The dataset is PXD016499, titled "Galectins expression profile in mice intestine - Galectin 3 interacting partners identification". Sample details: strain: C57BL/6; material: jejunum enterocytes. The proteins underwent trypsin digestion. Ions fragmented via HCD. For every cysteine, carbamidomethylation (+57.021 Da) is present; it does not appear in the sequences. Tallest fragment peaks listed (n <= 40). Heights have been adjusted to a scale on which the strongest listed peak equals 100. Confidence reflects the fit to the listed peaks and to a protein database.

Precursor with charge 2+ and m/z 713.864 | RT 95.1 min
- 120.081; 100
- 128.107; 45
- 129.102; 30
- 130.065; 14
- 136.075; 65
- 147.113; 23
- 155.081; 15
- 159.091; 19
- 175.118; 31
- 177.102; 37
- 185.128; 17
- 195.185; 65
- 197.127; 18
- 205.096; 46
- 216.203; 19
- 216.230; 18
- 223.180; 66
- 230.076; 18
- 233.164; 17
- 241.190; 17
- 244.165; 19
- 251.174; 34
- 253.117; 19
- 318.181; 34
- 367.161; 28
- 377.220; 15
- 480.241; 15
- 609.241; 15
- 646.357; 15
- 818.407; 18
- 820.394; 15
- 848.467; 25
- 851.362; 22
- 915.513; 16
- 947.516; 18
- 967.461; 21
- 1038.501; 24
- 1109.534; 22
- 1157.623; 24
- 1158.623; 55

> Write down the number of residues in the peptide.
13 amino acid residues.

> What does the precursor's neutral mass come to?
1425.713 Da, which is the difference m/z − 1.00728 multiplied by 2.

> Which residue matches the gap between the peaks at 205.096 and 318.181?
Here the gap is 113.085, a match for leucine or isoleucine (L/I) with its residue mass of 113.084.

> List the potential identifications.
{"GFLAAFDAAWMVK": "high"}

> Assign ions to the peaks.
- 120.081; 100 [immonium F]
- 128.107; 45 [unassigned]
- 129.102; 30 [y1-H2O]
- 130.065; 14 [unassigned]
- 136.075; 65 [unassigned]
- 147.113; 23 [y1]
- 155.081; 15 [unassigned]
- 159.091; 19 [immonium W]
- 175.118; 31 [unassigned]
- 177.102; 37 [a2]
- 185.128; 17 [unassigned]
- 195.185; 65 [unassigned]
- 197.127; 18 [unassigned]
- 205.096; 46 [b2]
- 216.203; 19 [unassigned]
- 216.230; 18 [unassigned]
- 223.180; 66 [unassigned]
- 230.076; 18 [unassigned]
- 233.164; 17 [unassigned]
- 241.190; 17 [unassigned]
- 244.165; 19 [unassigned]
- 251.174; 34 [unassigned]
- 253.117; 19 [unassigned]
- 318.181; 34 [b3]
- 367.161; 28 [unassigned]
- 377.220; 15 [y3]
- 480.241; 15 [unassigned]
- 609.241; 15 [unassigned]
- 646.357; 15 [unassigned]
- 818.407; 18 [unassigned]
- 820.394; 15 [y7]
- 848.467; 25 [unassigned]
- 851.362; 22 [unassigned]
- 915.513; 16 [unassigned]
- 947.516; 18 [unassigned]
- 967.461; 21 [y8]
- 1038.501; 24 [y9]
- 1109.534; 22 [y10]
- 1157.623; 24 [unassigned]
- 1158.623; 55 [unassigned]

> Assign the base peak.
What appears at m/z 120.081 is immonium F, namely the immonium ion of phenylalanine.